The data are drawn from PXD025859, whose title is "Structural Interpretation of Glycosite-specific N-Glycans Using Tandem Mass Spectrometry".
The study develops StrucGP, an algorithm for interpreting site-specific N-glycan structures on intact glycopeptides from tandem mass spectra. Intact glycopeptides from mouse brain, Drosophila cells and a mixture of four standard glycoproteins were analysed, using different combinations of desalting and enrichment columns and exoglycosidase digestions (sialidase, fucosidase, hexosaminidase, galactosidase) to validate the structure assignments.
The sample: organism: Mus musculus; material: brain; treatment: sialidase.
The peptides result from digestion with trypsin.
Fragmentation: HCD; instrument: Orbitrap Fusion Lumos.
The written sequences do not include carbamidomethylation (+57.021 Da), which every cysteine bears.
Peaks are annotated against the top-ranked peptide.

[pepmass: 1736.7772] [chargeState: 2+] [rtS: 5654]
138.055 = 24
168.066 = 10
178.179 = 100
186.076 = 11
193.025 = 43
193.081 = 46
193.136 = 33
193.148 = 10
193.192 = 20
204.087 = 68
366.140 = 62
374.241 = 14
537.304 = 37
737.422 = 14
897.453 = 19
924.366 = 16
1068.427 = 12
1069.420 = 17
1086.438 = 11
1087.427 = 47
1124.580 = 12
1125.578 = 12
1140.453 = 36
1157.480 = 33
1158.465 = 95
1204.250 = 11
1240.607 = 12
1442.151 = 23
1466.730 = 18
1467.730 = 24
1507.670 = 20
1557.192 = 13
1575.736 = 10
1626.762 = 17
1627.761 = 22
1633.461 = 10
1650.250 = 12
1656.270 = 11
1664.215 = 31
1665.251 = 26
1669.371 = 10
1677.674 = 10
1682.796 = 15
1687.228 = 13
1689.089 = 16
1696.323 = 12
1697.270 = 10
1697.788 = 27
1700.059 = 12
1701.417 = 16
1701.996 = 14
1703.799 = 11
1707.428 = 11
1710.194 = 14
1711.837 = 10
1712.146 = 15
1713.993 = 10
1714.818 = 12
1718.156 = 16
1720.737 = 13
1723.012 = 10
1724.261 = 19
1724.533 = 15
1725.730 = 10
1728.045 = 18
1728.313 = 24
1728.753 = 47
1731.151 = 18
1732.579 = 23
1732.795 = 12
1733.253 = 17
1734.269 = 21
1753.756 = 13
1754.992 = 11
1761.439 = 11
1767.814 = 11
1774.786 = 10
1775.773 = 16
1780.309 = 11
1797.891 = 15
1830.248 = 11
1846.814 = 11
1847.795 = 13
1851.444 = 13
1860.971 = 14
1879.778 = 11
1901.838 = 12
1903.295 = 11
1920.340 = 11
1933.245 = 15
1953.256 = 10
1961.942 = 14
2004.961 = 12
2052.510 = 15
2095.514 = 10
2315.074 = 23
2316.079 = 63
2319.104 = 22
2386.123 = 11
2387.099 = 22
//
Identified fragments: [(374.241, "y3 +NLK"), (537.304, "y4 +Y"), (737.422, "y6 +SI"), (897.453, "y7 +C"), (1124.580, "y9 +NI"), (1466.730, "y13"), (1626.762, "y14 +C"), (1697.788, "y15 +A"), (2316.079, "y21"), (2387.099, "y22 +A"), (1086.438, "b9"), (1157.480, "b10 +A"), (1775.773, "b16"), (1068.427, "b9-H2O"), (1125.578, "y9 iso1"), (1467.730, "y13 iso1"), (1627.761, "y14 iso1")]
Peptide: SSWVMTCAYAPSGN(+0.98)YVACGGLDNICSIYNLK [very low]
Measured neutral mass: 3471.540 Da